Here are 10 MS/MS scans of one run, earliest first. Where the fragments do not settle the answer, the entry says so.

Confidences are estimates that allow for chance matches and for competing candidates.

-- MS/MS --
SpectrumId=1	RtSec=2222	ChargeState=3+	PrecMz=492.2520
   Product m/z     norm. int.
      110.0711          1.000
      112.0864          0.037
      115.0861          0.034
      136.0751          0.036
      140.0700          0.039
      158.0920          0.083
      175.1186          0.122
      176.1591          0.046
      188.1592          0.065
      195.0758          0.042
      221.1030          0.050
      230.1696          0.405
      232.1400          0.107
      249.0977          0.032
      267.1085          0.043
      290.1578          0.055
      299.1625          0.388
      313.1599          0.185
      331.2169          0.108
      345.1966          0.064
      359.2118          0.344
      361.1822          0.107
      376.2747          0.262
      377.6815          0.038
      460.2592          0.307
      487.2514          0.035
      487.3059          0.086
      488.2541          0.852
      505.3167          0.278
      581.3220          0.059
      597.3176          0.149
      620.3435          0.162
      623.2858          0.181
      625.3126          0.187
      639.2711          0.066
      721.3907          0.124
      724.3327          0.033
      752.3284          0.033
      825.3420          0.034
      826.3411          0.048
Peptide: (tmt)-EEHETDEK(tmt)
ID confidence: 0.99
Peak annotations: 110.0711 -> H immonium, 230.1696 -> intact tag, 249.0977 -> int. EH-H2O, 267.1085 -> int. EH, 313.1599 -> b3++, 331.2169 -> a1, 359.2118 -> b1, 376.2747 -> y1, 377.6815 -> b4++, 460.2592 -> a2, 487.3059 -> y2-H2O, 488.2541 -> b2, 505.3167 -> y2, 597.3176 -> a3, 620.3435 -> y3, 625.3126 -> b3, 721.3907 -> y4

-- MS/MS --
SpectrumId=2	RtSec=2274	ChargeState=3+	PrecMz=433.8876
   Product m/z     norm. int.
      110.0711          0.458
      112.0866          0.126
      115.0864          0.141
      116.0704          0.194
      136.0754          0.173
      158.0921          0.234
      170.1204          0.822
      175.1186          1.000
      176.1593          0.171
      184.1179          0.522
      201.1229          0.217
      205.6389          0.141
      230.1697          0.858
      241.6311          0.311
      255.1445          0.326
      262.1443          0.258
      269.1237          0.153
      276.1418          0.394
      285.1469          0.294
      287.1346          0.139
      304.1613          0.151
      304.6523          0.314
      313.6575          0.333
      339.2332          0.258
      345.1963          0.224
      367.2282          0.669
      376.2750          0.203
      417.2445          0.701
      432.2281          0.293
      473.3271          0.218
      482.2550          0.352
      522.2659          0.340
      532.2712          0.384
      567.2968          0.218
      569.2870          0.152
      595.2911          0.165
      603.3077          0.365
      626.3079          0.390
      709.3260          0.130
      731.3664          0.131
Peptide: (tmt)-HDSGAADLER
ID confidence: 0.99
Peak annotations: 110.0711 -> H immonium, 112.0866 -> R-NH3 immonium, 158.0921 -> y1-NH3, 175.1186 -> y1, 184.1179 -> b1++, 230.1697 -> intact tag, 241.6311 -> b2++, 276.1418 -> b3-H2O++, 285.1469 -> b3++, 287.1346 -> y2-NH3, 304.1613 -> y2, 304.6523 -> b4-H2O++, 313.6575 -> b4++, 339.2332 -> a1, 367.2282 -> b1, 417.2445 -> y3, 482.2550 -> b2, 532.2712 -> y4, 569.2870 -> b3, 603.3077 -> y5, 626.3079 -> b4, 731.3664 -> y7

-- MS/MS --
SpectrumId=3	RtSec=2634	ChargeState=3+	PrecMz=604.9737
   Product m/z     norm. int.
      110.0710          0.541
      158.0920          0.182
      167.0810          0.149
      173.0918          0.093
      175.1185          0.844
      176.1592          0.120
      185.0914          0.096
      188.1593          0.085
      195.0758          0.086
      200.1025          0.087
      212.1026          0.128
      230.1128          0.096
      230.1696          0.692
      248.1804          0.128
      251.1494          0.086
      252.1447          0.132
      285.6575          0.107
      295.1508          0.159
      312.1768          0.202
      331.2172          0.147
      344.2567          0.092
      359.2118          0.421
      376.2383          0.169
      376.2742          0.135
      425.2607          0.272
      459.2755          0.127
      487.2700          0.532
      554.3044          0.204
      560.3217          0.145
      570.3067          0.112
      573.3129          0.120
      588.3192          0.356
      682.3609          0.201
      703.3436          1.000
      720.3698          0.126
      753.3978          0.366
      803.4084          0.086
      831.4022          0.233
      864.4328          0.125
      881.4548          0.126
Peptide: (tmt)-EQTDQTQAQELHR
ID confidence: 0.99
Peak annotations: 110.0710 -> H immonium, 158.0920 -> y1-NH3, 175.1185 -> y1, 200.1025 -> int. QA, 212.1026 -> int. QT-H2O, 230.1128 -> int. QT, 230.1696 -> intact tag, 251.1494 -> int. LH, 295.1508 -> y2-NH3, 312.1768 -> y2, 331.2172 -> a1, 359.2118 -> b1, 425.2607 -> y3, 459.2755 -> a2, 487.2700 -> b2, 554.3044 -> y4, 560.3217 -> a3, 570.3067 -> b3-H2O, 588.3192 -> b3, 682.3609 -> y5, 703.3436 -> b4, 753.3978 -> y6, 803.4084 -> a5, 831.4022 -> b5, 864.4328 -> y7-NH3, 881.4548 -> y7

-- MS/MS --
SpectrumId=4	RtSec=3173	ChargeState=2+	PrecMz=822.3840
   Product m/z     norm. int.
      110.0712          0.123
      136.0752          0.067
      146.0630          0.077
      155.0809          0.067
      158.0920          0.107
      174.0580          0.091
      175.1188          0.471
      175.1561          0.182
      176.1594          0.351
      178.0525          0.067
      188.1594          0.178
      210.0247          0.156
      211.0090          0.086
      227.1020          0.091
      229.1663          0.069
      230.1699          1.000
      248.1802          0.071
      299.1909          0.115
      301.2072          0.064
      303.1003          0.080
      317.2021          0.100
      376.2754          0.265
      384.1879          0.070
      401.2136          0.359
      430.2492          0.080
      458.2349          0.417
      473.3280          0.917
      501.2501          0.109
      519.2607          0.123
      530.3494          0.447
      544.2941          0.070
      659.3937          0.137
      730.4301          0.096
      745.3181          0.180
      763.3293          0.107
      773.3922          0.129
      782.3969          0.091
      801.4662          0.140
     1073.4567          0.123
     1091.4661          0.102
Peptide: (tmt)-SS(ph)DEDAAGEPK(tmt)
ID confidence: 0.75
Next best: (tmt)-S(ph)SDEDAAGEPK(tmt) (prob. 0.25)
The site of the modification is ambiguous.
Peak annotations, taking the likeliest candidate: 230.1699 -> intact tag, 317.2021 -> b1, 376.2754 -> y1, 473.3280 -> y2, 501.2501 -> b3-H3PO4, 659.3937 -> y4, 730.4301 -> y5, 745.3181 -> b5-H3PO4, 773.3922 -> precursor-H3PO4++, 801.4662 -> y6, 1073.4567 -> b9-H3PO4

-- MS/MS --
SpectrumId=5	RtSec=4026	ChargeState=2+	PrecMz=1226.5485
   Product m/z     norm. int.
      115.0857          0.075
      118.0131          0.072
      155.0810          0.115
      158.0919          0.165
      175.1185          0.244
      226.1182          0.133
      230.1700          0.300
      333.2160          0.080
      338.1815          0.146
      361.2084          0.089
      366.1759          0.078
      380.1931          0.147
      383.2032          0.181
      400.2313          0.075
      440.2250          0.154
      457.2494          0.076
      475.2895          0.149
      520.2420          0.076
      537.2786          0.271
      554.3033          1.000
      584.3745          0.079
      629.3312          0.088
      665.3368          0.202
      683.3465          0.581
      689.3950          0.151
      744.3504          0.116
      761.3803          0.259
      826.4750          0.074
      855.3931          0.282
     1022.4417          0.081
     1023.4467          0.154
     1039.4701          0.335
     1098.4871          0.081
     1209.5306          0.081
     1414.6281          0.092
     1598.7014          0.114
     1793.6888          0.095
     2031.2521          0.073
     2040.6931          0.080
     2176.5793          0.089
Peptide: (tmt)-MREDYDSVEQDGDEPGPQR
ID confidence: 0.99
Peak annotations: 155.0810 -> int. PG, 158.0919 -> y1-NH3, 175.1185 -> y1, 226.1182 -> int. PQ, 230.1700 -> intact tag, 333.2160 -> a1, 361.2084 -> b1, 380.1931 -> int. PGPQ, 383.2032 -> y3-NH3, 400.2313 -> y3, 440.2250 -> y4-NH3, 457.2494 -> y4, 537.2786 -> y5-NH3, 554.3033 -> y5, 629.3312 -> b3-NH3, 665.3368 -> y6-H2O, 683.3465 -> y6, 744.3504 -> b4-NH3, 761.3803 -> b4, 855.3931 -> y8, 1022.4417 -> b6-NH3, 1039.4701 -> b6, 1098.4871 -> y10

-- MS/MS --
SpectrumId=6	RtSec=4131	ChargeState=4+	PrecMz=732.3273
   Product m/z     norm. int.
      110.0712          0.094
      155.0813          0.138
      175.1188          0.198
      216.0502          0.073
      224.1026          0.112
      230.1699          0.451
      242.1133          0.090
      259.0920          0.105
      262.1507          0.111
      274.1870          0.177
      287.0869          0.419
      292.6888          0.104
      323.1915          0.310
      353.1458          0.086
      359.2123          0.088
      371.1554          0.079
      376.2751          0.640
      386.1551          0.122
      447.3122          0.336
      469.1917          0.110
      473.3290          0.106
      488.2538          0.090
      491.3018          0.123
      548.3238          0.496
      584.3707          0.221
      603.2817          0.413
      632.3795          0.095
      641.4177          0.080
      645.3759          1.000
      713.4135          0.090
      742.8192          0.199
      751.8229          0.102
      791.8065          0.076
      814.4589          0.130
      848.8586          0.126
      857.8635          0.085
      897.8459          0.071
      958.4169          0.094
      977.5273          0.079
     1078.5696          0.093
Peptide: (tmt)-EEDEPEERS(ph)GDETPGSEVPGDK(tmt)
ID confidence: 0.70
Next best: (tmt)-EEDEPEERSGDET(ph)PGSEVPGDK(tmt) (prob. 0.20)
The site of the modification is ambiguous.
Peak annotations, taking the likeliest candidate: 155.0813 -> int. PG, 224.1026 -> int. PGS-H2O, 230.1699 -> intact tag, 242.1133 -> int. PGS, 259.0920 -> int. EE, 323.1915 -> y4++, 359.2123 -> b1, 371.1554 -> int. PGSE, 376.2751 -> y1, 488.2538 -> b2, 491.3018 -> y2, 548.3238 -> y3, 603.2817 -> b3, 645.3759 -> y4, 742.8192 -> b11-H3PO4++, 791.8065 -> b11++, 857.8635 -> b13-H3PO4++, 897.8459 -> b13-H2O++, 958.4169 -> b6

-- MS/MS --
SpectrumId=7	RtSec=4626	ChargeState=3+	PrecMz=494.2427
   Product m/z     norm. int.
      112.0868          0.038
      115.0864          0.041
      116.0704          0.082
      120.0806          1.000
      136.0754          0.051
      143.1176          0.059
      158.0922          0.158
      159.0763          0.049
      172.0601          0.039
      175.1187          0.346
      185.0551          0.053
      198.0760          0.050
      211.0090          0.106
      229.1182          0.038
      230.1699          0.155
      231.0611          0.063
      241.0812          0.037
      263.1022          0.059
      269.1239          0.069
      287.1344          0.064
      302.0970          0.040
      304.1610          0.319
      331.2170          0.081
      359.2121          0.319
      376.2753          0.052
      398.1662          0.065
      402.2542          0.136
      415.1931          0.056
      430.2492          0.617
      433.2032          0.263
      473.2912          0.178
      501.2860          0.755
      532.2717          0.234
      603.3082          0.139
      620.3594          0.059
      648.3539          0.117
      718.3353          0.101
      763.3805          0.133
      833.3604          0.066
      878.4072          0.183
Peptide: (tmt)-EAAFDDAVEER
ID confidence: 0.99
Peak annotations: 112.0868 -> R-NH3 immonium, 120.0806 -> F immonium, 158.0922 -> y1-NH3, 175.1187 -> y1, 229.1182 -> int. VE, 230.1699 -> intact tag, 231.0611 -> int. DD, 263.1022 -> int. FD, 287.1344 -> y2-NH3, 302.0970 -> int. DDA, 304.1610 -> y2, 331.2170 -> a1, 359.2121 -> b1, 402.2542 -> a2, 415.1931 -> y3-H2O, 430.2492 -> b2, 433.2032 -> y3, 473.2912 -> a3, 501.2860 -> b3, 532.2717 -> y4, 603.3082 -> y5, 620.3594 -> a4, 648.3539 -> b4, 718.3353 -> y6, 763.3805 -> b5, 833.3604 -> y7, 878.4072 -> b6

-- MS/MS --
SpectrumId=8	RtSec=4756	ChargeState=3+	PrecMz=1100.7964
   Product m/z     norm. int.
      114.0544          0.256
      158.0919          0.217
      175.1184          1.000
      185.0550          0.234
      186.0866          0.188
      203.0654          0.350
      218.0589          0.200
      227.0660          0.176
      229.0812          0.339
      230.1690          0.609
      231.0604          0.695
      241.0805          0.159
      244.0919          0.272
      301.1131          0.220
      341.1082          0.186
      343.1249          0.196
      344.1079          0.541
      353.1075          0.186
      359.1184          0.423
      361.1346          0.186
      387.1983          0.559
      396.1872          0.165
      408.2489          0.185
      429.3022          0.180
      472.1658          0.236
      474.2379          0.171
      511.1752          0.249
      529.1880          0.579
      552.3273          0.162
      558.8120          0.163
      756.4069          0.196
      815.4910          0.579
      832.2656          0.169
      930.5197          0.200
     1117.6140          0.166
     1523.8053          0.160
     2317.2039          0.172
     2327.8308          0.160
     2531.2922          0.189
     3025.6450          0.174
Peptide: (ac)-ADDQGC(cam)IEEQGVEDS(ph)ANEDSVDAK(tmt)PDR
ID confidence: 0.70
Next best: (ac)-ADDQGC(cam)IEEQGVEDSANEDS(ph)VDAK(tmt)PDR (prob. 0.20)
The site of the modification is ambiguous.
Peak annotations, taking the likeliest candidate: 114.0544 -> b1, 158.0919 -> y1-NH3, 175.1184 -> y1, 185.0550 -> int. DS-H2O, 186.0866 -> int. QG, 203.0654 -> int. DS, 218.0589 -> int. GC(cam), 229.0812 -> b2, 230.1690 -> intact tag, 231.0604 -> int. DD, 244.0919 -> int. DQ, 301.1131 -> int. DQG, 344.1079 -> b3, 359.1184 -> int. DDQ, 387.1983 -> y3, 408.2489 -> y5++, 429.3022 -> int. AK(tmt), 472.1658 -> b4, 511.1752 -> b5-H2O, 529.1880 -> b5, 558.8120 -> y8++, 815.4910 -> y5, 930.5197 -> y6

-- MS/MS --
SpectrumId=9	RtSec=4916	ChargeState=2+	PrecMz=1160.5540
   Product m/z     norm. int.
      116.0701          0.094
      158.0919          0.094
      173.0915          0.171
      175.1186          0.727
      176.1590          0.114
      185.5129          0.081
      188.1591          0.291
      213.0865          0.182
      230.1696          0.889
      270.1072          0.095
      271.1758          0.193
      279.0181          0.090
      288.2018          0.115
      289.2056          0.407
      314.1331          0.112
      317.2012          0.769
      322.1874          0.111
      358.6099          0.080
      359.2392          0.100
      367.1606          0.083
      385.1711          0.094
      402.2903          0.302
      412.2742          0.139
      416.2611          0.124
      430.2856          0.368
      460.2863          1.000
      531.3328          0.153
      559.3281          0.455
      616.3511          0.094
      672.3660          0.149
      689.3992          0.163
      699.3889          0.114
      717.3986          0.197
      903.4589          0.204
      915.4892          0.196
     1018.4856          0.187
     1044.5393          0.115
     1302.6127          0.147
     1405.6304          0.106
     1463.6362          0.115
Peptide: (tmt)-SIEGTADDEEEGVSPDTAIR
ID confidence: 0.99
Peak annotations: 158.0919 -> y1-NH3, 173.0915 -> int. TA, 175.1186 -> y1, 213.0865 -> int. PD, 230.1696 -> intact tag, 271.1758 -> y2-NH3, 288.2018 -> y2, 289.2056 -> a1, 314.1331 -> int. PDT, 317.2012 -> b1, 359.2392 -> y3, 385.1711 -> int. PDTA, 402.2903 -> a2, 412.2742 -> b2-H2O, 430.2856 -> b2, 460.2863 -> y4, 531.3328 -> a3, 559.3281 -> b3, 616.3511 -> b4, 672.3660 -> y6, 689.3992 -> a5, 699.3889 -> b5-H2O, 717.3986 -> b5, 903.4589 -> b7, 915.4892 -> y9, 1018.4856 -> b8, 1044.5393 -> y10, 1302.6127 -> y12

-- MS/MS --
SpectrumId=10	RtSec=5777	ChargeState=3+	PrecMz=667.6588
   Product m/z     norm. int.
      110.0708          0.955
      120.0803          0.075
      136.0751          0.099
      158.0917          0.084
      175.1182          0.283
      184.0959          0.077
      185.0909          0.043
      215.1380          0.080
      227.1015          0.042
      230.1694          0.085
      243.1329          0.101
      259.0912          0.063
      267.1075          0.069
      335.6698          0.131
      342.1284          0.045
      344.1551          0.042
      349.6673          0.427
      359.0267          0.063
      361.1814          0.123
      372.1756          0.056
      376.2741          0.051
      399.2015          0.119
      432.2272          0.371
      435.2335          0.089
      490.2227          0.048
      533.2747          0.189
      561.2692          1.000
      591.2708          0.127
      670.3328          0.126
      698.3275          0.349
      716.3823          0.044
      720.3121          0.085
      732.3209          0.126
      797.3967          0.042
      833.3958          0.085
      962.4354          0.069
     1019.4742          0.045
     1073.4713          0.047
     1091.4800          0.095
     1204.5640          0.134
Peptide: (tmt)-SDEHVLEELETEGER
ID confidence: 0.99
Peak annotations: 110.0708 -> H immonium, 158.0917 -> y1-NH3, 175.1182 -> y1, 215.1380 -> int. LE-CO, 230.1694 -> intact tag, 243.1329 -> int. LE, 259.0912 -> int. EE, 267.1075 -> int. EH, 344.1551 -> y3-NH3, 349.6673 -> b4++, 361.1814 -> y3, 372.1756 -> int. LEE, 399.2015 -> b5++, 432.2272 -> b2, 490.2227 -> y4, 533.2747 -> a3, 561.2692 -> b3, 591.2708 -> y5, 670.3328 -> a4, 698.3275 -> b4, 720.3121 -> y6, 797.3967 -> b5, 833.3958 -> y7, 962.4354 -> y8, 1073.4713 -> y9-H2O, 1091.4800 -> y9, 1204.5640 -> y10

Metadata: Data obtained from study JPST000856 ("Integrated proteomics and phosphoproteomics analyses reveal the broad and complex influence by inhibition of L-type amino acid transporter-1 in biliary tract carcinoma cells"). The sample originates from Homo sapiens. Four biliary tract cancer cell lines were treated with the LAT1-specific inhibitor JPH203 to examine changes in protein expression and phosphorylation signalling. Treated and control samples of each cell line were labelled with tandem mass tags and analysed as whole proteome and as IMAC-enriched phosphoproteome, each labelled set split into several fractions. Sample details: strain: KKU-213; material: biliary tract cancer cells; extract: whole proteome. Digestion protease: trypsin. Measured on Q Exactive.